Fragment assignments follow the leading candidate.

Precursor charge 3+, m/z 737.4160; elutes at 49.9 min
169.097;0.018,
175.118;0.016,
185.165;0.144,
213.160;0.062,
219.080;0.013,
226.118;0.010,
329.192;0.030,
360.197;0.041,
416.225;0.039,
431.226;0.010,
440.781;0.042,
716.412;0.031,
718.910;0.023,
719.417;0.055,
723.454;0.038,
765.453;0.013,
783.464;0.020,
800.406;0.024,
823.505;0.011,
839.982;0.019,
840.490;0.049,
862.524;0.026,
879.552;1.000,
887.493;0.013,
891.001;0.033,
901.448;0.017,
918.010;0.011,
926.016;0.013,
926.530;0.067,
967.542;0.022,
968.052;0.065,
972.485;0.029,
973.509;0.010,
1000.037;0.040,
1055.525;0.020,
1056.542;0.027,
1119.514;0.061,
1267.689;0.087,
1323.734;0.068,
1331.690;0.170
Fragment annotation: internal-PA at 169.097; y1+ at 175.118; a2+ at 185.165; b2+ at 213.160; internal-M(ox)A at 219.080; y3+ at 329.192; b3+ at 360.197; b4+ at 431.226; y13++ at 718.910; b8-CH4SO+ at 823.505; y15++ at 839.982; y8-NH3+ at 862.524; y8+ at 879.552; b8+ at 887.493; y17++ at 926.016; b12-CH4SO+ at 1267.689; y12+ at 1323.734; b12+ at 1331.690
Sequence: VIM(ox)ATNKIESLDPALIRPGR
Match confidence: good
Modifications: oxidation on M3; Molecular formula: C96H168N28O29S; Error: +0.4 ppm; Explained intensity: 71%; Bond coverage: 9 of 19; Protein match: 26S proteasome regulatory subunit 4 homolog (SMACR_03926, A0A8S8ZW13); Residues: 346-365; Precursor neutral mass: 2209.226 Da; Order not shown by the fragments: V1-I2, N6-K7, E9-D12, P13-R17, P18-G19

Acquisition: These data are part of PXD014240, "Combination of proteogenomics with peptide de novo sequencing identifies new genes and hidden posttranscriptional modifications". The sample originates from Sordaria macrospora. Conditions of this sample: strain: R19027 (wild type); genotype: wild type; genome: PRJNA391581; material: mycelium; time: 7 days; medium: BMM liquid medium; method: trypsin digestion, pH 8. Protease used: trypsin.